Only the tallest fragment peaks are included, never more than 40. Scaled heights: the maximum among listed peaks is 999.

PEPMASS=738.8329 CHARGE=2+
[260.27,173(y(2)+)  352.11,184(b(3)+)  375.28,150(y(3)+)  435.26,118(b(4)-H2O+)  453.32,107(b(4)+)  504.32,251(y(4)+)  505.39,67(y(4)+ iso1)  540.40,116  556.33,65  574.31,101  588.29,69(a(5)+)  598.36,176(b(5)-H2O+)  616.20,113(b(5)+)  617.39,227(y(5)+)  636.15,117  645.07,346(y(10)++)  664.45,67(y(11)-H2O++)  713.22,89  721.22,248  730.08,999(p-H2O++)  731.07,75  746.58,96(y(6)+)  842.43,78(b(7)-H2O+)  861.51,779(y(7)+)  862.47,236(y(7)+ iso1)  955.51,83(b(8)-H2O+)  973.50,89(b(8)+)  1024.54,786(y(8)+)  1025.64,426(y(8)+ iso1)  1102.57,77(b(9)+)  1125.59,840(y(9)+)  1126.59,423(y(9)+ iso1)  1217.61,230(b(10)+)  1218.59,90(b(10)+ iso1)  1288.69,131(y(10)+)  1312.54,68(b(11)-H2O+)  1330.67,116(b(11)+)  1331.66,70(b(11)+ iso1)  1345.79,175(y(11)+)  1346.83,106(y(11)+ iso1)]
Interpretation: MGYTYDEIEDLK
Assignment confidence: 99%
Modifications: none
Molecular formula: C65H97N13O24S
Theoretical neutral mass: 1475.6490 Da
Bonds covered: 11 of 11
Source protein: Serine-protein kinase RsbW (rsbW, P17904)
Position in protein: 33-44

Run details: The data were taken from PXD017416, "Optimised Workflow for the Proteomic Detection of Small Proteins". This one is from Bacillus subtilis subsp. subtilis str. 168. Protease used: trypsin. Fragmentation type: CID. Fragment m/z values are accurate only to about 0.5.